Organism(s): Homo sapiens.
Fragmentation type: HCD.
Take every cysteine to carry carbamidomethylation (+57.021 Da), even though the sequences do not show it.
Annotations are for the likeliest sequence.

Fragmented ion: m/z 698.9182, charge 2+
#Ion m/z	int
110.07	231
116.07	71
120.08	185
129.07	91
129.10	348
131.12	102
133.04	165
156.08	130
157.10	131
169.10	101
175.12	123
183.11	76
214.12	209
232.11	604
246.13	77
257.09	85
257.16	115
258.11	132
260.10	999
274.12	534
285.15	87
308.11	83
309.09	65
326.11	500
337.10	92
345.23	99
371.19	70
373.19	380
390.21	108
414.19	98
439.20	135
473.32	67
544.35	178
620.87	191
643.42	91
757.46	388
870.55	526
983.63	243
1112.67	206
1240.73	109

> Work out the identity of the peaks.
175.12 (y1+ +R); 345.23 (y3+ +GI); 473.32 (y4+ +K); 544.35 (y5+ +A); 643.42 (y6+ +V); 757.46 (y7+ +N); 870.55 (y8+ +L); 983.63 (y9+ +I); 1112.67 (y10+ +E); 1240.73 (y12+ +GA); 620.87 (y12++); 157.10 (b2+ +GV); 214.12 (b3+ +G); 285.15 (b4+ +A); 414.19 (b5+ +E); 129.10 (a2+); 257.16 (a4+); 258.11 (int. GAE); 371.19 (int. GAEI)

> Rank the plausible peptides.
GVGAEILNVAKGIR
Chance of being right: 0.99